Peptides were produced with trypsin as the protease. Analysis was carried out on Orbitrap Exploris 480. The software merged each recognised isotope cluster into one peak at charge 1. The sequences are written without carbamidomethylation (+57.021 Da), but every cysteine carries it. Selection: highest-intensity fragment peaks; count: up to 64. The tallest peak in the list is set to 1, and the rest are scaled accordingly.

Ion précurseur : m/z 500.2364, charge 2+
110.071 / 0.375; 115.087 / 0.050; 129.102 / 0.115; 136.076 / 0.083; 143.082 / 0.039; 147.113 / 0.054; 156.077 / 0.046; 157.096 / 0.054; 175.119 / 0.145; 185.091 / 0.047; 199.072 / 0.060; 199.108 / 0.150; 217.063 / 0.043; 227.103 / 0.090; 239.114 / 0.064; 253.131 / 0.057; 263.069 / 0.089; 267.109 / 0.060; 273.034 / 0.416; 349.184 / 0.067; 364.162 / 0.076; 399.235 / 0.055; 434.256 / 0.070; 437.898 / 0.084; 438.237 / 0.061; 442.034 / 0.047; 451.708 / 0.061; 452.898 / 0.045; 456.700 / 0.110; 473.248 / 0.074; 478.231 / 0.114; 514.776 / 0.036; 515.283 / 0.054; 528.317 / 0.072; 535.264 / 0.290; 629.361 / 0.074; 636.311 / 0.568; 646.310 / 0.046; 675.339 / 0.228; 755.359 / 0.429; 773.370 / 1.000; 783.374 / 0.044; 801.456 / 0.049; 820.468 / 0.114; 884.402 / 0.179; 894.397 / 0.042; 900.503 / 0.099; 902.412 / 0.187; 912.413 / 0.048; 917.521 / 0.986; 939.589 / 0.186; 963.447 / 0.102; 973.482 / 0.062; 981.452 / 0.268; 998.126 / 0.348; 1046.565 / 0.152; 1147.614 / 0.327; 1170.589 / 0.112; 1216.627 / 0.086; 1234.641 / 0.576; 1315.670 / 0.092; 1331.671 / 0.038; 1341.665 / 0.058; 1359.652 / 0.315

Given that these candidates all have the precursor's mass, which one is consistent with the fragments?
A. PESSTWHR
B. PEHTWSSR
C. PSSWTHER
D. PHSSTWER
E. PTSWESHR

Result: B, PEHTWSSR.

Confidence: 99%
Annotated peaks: y1 = 175.12; y3 = 349.18; y4 = 535.26; y5 = 636.31; y6 = 773.37; y7 = 902.41; y7++ = 451.71; b2 = 227.10; b3 = 364.16; y6-H2O = 755.36; y7-H2O = 884.40; a2 = 199.11; immonium H = 110.07